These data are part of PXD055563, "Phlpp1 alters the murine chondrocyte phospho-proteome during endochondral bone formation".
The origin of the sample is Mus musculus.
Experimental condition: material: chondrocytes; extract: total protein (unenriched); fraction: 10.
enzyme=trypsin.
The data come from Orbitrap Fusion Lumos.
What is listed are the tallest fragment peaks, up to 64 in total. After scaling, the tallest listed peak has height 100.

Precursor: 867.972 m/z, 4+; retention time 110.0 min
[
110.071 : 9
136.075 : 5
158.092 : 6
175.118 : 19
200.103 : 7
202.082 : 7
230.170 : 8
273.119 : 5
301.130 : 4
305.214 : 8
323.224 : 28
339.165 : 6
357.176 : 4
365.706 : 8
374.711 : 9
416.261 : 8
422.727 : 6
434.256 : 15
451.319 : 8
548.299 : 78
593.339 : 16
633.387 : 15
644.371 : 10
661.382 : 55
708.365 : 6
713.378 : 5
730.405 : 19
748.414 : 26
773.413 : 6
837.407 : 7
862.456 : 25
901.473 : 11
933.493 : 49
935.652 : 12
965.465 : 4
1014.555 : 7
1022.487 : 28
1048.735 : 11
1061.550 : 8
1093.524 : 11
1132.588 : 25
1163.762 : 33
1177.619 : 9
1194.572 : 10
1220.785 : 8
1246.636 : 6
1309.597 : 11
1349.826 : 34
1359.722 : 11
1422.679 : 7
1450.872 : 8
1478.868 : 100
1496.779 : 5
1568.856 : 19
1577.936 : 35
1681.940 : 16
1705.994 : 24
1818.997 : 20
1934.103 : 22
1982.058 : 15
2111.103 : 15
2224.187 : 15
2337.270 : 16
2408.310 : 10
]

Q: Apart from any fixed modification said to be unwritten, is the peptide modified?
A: Reportable modification: yes; a TMTpro tag on the N-terminus and a TMTpro tag on K1.

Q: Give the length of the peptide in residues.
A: 26 residues.

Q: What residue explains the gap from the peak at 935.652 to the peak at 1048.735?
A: Spacing 113.083 -> leucine or isoleucine (L/I), residue mass 113.084.

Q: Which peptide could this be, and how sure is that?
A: (tmtpro)-K(tmtpro)VVLDGEEVQIDILDTAGQEDYAAIR (99%)

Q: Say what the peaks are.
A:
1478.868  b8
1577.936  b9
1349.826  b7
1163.762  b5
1022.487  y9
1705.994  b10
1934.103  b12
175.118  y1
593.339  y5
935.652  b3
1309.597  y12
1093.524  y10
1048.735  b4
1194.572  y11
1220.785  b6
305.214  whole tag
1450.872  a8
837.407  y7
1422.679  y13
339.165  int EVQ-H2O
708.365  y6
158.092  y1-NH3
136.075  Y immonium
357.176  int EVQ
965.465  y8